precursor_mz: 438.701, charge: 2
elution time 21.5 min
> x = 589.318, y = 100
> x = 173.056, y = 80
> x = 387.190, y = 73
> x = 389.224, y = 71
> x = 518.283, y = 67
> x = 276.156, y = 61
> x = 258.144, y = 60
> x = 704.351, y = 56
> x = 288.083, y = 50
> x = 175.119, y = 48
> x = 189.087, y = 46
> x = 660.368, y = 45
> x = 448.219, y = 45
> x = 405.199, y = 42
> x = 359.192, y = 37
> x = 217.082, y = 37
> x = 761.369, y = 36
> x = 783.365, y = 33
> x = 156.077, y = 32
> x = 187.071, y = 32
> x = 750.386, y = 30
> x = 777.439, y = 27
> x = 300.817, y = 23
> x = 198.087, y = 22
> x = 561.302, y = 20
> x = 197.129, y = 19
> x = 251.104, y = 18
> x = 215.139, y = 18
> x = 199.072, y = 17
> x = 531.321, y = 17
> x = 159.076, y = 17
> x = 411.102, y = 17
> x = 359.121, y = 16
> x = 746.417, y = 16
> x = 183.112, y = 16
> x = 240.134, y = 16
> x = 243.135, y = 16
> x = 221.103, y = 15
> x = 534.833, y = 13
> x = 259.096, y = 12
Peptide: DGDALEEK (confident, 99%)
Formula: C35H57N9O17
Theoretical neutral mass: 875.3872 Da
Intensity explained: 51%
Bonds covered: 6 of 7
From protein: Propionate--CoA ligase (acs, O67872)
Protein positions: 224-231
Identified fragments:
> x = 589.318, y = 100, ion = y5
> x = 173.056, y = 80, ion = b2
> x = 387.190, y = 73, ion = y3-H2O
> x = 389.224, y = 71, ion = unassigned
> x = 518.283, y = 67, ion = y4
> x = 276.156, y = 61, ion = y2
> x = 258.144, y = 60, ion = y2-H2O
> x = 704.351, y = 56, ion = y6
> x = 288.083, y = 50, ion = b3
> x = 175.119, y = 48, ion = unassigned
> x = 189.087, y = 46, ion = unassigned
> x = 660.368, y = 45, ion = unassigned
> x = 448.219, y = 45, ion = unassigned
> x = 405.199, y = 42, ion = y3
> x = 359.192, y = 37, ion = unassigned
> x = 217.082, y = 37, ion = unassigned
> x = 761.369, y = 36, ion = y7
> x = 783.365, y = 33, ion = unassigned
> x = 156.077, y = 32, ion = unassigned
> x = 187.071, y = 32, ion = internal DA
> x = 750.386, y = 30, ion = unassigned
> x = 777.439, y = 27, ion = unassigned
> x = 300.817, y = 23, ion = unassigned
> x = 198.087, y = 22, ion = unassigned
> x = 561.302, y = 20, ion = unassigned
> x = 197.129, y = 19, ion = unassigned
> x = 251.104, y = 18, ion = unassigned
> x = 215.139, y = 18, ion = internal LE-CO
> x = 199.072, y = 17, ion = unassigned
> x = 531.321, y = 17, ion = unassigned
> x = 159.076, y = 17, ion = internal DA-CO
> x = 411.102, y = 17, ion = unassigned
> x = 359.121, y = 16, ion = b4
> x = 746.417, y = 16, ion = unassigned
> x = 183.112, y = 16, ion = unassigned
> x = 240.134, y = 16, ion = unassigned
> x = 243.135, y = 16, ion = internal LE
> x = 221.103, y = 15, ion = unassigned
> x = 534.833, y = 13, ion = unassigned
> x = 259.096, y = 12, ion = unassigned

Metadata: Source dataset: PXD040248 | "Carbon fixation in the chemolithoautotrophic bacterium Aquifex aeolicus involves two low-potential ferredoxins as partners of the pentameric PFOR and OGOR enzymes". Sampled organism(s): Aquifex aeolicus. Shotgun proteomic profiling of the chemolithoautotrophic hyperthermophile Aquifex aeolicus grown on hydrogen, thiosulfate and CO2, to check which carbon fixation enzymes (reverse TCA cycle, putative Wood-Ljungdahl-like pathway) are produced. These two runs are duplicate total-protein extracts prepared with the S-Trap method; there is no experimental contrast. Sample details: strain: VF5; material: cells; medium: SME mineral medium with thiosulfate under H2/CO2; time: late exponential phase; extract: total protein extract (5% SDS), S-Trap digestion. Digestion was done with trypsin. These are HCD spectra acquired on Q Exactive.